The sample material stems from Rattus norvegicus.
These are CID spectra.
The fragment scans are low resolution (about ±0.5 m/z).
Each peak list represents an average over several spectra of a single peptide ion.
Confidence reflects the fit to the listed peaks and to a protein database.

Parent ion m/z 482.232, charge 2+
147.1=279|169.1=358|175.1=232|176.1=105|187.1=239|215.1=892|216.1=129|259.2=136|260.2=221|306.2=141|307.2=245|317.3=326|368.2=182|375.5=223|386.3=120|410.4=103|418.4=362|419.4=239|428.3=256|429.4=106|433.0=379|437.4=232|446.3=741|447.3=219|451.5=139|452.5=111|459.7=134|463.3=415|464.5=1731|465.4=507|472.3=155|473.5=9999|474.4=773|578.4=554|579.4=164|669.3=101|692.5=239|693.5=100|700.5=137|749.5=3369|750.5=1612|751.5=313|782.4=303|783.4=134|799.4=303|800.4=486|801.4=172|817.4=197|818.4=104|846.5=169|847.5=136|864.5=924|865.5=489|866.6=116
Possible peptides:
- VDGNC[Carbamidomethyl]TGIK - 99%
PTMs: carbamidomethylation on C5; Elemental formula: C38H66N12O15S
Identified fragments: y1 at 147.1, a2 at 187.1, b2 at 215.1, y2 at 260.2, y3 at 317.3, y7^2+ at 375.5, b4 at 386.3, y4 at 418.4, y8^2+ at 433.0, precursor-H2O^2+ at 473.5, y5 at 578.4, y5 isotope at 579.4, y6 at 692.5, y6 isotope at 693.5, y7 at 749.5, y7 isotope at 750.5, b8-H2O at 799.4, b8-NH3 at 800.4, b8-NH3 isotope at 801.4, y8 at 864.5, y8 isotope at 865.5